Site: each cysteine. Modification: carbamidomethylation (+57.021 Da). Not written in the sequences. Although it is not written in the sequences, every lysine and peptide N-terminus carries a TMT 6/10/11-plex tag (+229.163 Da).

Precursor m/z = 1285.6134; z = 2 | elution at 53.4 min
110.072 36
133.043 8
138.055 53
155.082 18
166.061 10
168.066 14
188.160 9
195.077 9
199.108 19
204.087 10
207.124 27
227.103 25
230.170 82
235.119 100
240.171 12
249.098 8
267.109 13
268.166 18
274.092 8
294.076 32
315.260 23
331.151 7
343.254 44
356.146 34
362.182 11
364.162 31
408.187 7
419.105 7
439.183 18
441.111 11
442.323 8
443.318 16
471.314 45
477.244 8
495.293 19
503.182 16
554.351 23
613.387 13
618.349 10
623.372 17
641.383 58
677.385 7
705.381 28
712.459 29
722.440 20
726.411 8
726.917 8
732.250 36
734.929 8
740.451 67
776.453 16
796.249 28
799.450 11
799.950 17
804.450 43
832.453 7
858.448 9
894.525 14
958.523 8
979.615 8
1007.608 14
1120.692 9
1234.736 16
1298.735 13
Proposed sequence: LQM(+15.99)SVPGILNPHEIPEEM(+15.99)CD
Chance of being right: 99%
Alternatives: nothing close
Modified residues: oxidation on M3 and oxidation on M18
Molecular formula: C106[13C]4H177N26[15N]O37S3
Calculated mass: 2569.2065 Da
Precursor mass error: +2.2 ppm
Explained intensity: 60%
Backbone bonds with an ion: 10 of 19
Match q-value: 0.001
Neutral mass: 2569.212 Da
Stretches of unproven order: P6-G7, I8-N10, P11-I14, P15-E17, C19-D20
Matched peaks: {"294.08": "y2", "441.11": "y3", "796.25": "y6", "343.25": "b1", "471.31": "b2", "618.35": "b3", "705.38": "b4", "804.45": "b5", "958.52": "b7", "1298.74": "b10", "732.25": "y6-CH4SO", "554.35": "b3-CH4SO", "641.38": "b4-CH4SO", "740.45": "b5-CH4SO", "894.53": "b7-CH4SO", "1007.61": "b8-CH4SO", "1120.69": "b9-CH4SO", "1234.74": "b10-CH4SO", "315.26": "a1", "443.32": "a2", "677.39": "a4", "776.45": "a5", "268.17": "int(PGI)", "356.15": "int(PEE)", "364.16": "int(PHE)", "477.24": "int(PHEI)", "495.29": "int(PGILN)", "503.18": "int(PEEM(+15.99))", "110.07": "immonium H", "133.04": "immonium C(cam)", "230.17": "intact tag"}

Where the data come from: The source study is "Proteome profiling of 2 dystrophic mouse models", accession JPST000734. The sample was sourced from Mus musculus. The sample: strain: C57BL/6 background; material: tibialis anterior muscle; health: mixed: healthy and Duchenne muscular dystrophy models; time: 16 weeks of age; multiplexed genotypes: wild type, mdx, mdx52 (3 mice each); fraction: IEF fraction 28. Digestion: trypsin. MS2 spectra: HCD, acquired on Q Exactive.